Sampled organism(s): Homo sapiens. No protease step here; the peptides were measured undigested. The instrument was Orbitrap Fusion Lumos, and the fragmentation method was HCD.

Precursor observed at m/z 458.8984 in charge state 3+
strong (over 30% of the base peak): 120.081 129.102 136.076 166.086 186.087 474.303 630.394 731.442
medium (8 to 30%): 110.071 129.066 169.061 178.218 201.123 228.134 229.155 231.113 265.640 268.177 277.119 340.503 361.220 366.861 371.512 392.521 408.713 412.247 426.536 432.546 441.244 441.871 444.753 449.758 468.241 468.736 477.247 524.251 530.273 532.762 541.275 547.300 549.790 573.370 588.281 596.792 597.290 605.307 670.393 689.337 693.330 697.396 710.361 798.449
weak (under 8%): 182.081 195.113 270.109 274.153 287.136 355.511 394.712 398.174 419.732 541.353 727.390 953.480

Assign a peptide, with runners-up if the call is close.
KRFDYKDQQF (99%)

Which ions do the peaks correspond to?
120.08: immonium F, 166.09: y1, 136.08: immonium Y, 541.28: b8++, 532.76: b8-NH3++, 530.27: b4-NH3, 265.64: b4-NH3++, 547.30: b4, 477.25: b7++, 710.36: b5, 693.33: b5-NH3, 277.12: y2-NH3, 468.24: b7-H2O++, 605.31: b9++, 597.29: b9-NH3++ isotope, 268.18: b2-NH3, 468.74: b7-NH3++, 596.79: b9-NH3++, 953.48: b7, 274.15: b4++, 419.73: b6++
Likely also present: GQTGVIRSV (2+, m/z 458.76): 186.09: b2, 287.14: b3, 361.22: y3, 474.30: y4, 573.37: y5, 630.39: y6, 731.44: y7